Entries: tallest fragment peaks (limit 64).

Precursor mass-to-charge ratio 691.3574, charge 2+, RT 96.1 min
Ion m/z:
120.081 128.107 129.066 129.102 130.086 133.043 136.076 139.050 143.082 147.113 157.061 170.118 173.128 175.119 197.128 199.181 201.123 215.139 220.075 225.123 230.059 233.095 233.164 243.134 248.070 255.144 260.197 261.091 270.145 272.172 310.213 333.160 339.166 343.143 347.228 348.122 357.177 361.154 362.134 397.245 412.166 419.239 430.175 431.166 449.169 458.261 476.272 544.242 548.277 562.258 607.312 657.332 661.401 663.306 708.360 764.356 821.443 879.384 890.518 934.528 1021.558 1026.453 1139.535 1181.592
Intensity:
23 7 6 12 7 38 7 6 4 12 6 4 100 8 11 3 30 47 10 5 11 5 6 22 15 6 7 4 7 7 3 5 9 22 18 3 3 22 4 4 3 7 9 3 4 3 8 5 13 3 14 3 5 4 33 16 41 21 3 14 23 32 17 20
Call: SIC(cam)SIITMESLK
Chance of being right: 0.99
Other candidates: none
Mods: carbamidomethylation on C3
Precursor mass error: +0.7 ppm
Intensity explained: 66%
Cleavages seen: 10 of 11
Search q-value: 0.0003
Residues whose order the peaks leave open: S1-I2
Assigned peaks: {"173.128": "a2", "215.139": "internal IT", "821.443": "y7", "133.043": "immonium C(cam)", "708.360": "y6", "201.123": "b2", "1021.558": "y9", "343.143": "b3-18", "361.154": "b3", "1181.592": "y10", "347.228": "y3", "248.070": "internal C(cam)S", "934.528": "y8", "607.312": "y5", "129.102": "y1-18", "147.113": "y1", "197.128": "internal IT-18", "230.059": "internal C(cam)S-18", "220.075": "internal C(cam)S-28", "430.175": "b4-18", "476.272": "y4", "260.197": "y2", "130.086": "y1-17", "233.095": "internal TM", "333.160": "a3", "261.091": "internal ME", "449.169": "internal TMES", "458.261": "y4-18", "348.122": "internal MES"}
Likely interfering peptide: EIIFDTDEFPR (2+), giving y1 175.119, b2 243.134, y2 272.172, y3 419.239, y5 663.306, y6 764.356, y7 879.384, y8 1026.453, y9 1139.535

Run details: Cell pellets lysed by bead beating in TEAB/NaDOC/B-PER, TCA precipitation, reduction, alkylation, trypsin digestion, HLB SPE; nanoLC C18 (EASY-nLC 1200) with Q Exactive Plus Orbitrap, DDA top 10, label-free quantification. Sample details: organism: Clostridium kluyveri-dominated enrichment culture; material: cell pellet; medium: mineral medium. Peptides were generated by digestion with trypsin. Fragmentation: HCD.